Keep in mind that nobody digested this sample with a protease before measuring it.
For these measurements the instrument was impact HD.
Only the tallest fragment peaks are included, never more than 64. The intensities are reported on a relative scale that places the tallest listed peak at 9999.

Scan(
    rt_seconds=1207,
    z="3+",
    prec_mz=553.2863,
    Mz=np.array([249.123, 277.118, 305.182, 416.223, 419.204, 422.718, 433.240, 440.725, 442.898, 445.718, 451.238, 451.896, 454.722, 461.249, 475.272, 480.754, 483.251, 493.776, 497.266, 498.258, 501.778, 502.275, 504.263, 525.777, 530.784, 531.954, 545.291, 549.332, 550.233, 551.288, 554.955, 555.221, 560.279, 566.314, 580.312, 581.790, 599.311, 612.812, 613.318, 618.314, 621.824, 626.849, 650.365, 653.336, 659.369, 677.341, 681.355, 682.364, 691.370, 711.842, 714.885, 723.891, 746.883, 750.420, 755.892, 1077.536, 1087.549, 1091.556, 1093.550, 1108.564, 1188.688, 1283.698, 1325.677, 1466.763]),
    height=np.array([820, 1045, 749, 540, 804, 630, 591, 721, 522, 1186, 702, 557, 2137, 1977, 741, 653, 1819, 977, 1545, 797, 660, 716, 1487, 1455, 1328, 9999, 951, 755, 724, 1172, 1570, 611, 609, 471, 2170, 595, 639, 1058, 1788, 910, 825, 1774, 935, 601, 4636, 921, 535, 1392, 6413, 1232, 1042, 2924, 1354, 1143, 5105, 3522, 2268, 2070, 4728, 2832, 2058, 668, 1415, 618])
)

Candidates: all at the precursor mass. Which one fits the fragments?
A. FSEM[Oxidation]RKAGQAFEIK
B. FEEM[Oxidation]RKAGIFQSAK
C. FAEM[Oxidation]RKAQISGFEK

Candidate B. Matched b and y ion counts: 1 for A, 13 for B and 4 for C.

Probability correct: 99%
Assignments:
| m/z | ion |
|---|---|
| 305.18 | y3 |
| 433.24 | y4 |
| 580.31 | y5 |
| 750.42 | y7 |
| 475.27 | y9 2+ |
| 626.85 | y11 2+ |
| 691.37 | y12 2+ |
| 461.25 | y12 3+ |
| 755.89 | y13 2+ |
| 504.26 | y13 3+ |
| 277.12 | b2 |
| 419.20 | b6 2+ |
| 454.72 | b7 2+ |
| 613.32 | b10 2+ |
| 677.34 | b11 2+ |
| 416.22 | y4-NH3 |
| 1188.69 | y11-CH4SO |
| 659.37 | y12-CH4SO 2+ |
| 682.36 | y12-H2O 2+ |
| 723.89 | y13-CH4SO 2+ |
| 746.88 | y13-H2O 2+ |
| 445.72 | b7-H2O 2+ |
| 711.84 | b12-H2O 2+ |
| 249.12 | a2 |
| 531.95 | precursor-CH4SO 3+ |